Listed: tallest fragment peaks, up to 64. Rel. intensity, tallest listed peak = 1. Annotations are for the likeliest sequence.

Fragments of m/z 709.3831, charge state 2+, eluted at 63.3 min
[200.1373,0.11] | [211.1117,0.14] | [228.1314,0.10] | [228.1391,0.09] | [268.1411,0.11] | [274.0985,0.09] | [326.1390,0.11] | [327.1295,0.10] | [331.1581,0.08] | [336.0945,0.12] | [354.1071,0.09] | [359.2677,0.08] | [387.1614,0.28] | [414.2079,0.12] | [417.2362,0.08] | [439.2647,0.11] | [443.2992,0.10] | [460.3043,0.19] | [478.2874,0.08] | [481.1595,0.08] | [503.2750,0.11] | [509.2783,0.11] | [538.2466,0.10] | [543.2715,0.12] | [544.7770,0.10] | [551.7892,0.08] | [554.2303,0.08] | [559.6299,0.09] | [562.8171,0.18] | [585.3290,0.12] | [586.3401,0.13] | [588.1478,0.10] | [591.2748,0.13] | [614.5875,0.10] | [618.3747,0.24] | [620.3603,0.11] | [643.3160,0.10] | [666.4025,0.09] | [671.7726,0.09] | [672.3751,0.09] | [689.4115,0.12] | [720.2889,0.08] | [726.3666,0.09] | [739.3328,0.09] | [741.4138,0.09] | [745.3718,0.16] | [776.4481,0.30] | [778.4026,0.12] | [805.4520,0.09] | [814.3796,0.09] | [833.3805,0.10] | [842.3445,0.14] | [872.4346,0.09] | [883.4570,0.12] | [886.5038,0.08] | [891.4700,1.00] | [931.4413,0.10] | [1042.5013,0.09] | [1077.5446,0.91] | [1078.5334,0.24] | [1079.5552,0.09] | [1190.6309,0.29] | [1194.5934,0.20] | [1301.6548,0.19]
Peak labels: 460.3043: y4, 618.3747: y6, 689.4115: y7, 776.4481: y8, 891.4700: y9, 1077.5446: y10, 1190.6309: y11, 228.1314: b2, 1301.6548: y12-NH3, 509.2783: b4-H2O, 200.1373: a2, 274.0985: internal DSA, 331.1581: internal ATGT
Sequences that fit:
#1 VQIWDSATGTLVK, very strong
Theoretical neutral mass: 1416.7613 Da
Precursor mass error: -6.8 ppm
Intensity explained: 40%
Bond coverage: 7 of 12
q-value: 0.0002
Organism: Bos taurus
Observed mass: 1416.752 Da
Order not shown by the fragments: V1-Q2, T8-G9, T10-K13

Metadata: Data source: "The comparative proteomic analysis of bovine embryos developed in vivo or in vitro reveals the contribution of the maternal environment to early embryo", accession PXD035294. The sample material stems from Bos taurus. The digestion used trypsin. Measured on timsTOF.